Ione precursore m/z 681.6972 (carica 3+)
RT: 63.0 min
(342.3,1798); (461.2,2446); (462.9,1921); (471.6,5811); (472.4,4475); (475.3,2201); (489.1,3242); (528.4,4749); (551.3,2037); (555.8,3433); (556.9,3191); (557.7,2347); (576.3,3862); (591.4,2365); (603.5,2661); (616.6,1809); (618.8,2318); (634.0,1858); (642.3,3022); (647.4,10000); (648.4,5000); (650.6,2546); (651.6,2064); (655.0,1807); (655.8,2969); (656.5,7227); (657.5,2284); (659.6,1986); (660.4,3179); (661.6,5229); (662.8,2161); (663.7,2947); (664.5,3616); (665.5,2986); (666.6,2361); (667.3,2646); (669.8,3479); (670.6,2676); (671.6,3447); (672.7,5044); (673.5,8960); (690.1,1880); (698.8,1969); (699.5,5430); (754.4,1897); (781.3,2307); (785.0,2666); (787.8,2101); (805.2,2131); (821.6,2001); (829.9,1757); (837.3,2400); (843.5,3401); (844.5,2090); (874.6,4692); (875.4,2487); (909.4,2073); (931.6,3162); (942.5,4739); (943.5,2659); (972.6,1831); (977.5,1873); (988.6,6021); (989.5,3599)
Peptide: QNFPEVQVIGGNIATGEAAK
How sure: very strong
Modified residues: none
Bond coverage: 9 of 19
Observed mass: 2042.070 Da
Order not fixed by the main ion series: Q1-Q7, G16-K20
Interpreted peaks: 647.4: y7, 988.6: y11, 648.4: y7 M+1, 942.5: b8, 874.6: y9, 576.3: y6, 989.5: y11 M+1, 843.5: b7, 931.6: y10, 642.3: b12 2+, 785.0: b15 2+, 943.5: b8 M+1, 875.4: y9 M+1, 475.3: y5, 844.5: b7 M+1, 551.3: y12 2+, 690.1: b13-H2O 2+

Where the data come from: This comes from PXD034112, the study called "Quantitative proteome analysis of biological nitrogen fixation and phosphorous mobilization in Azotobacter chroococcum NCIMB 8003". The sample: organism: Azotobacter chroococcum; strain: NCIMB 8003; material: cells. The peptides come from proteins digested with trypsin. Spectra were acquired by CID fragmentation; the instrument was Orbitrap Fusion. Expect fragment mass errors of up to 0.5 m/z.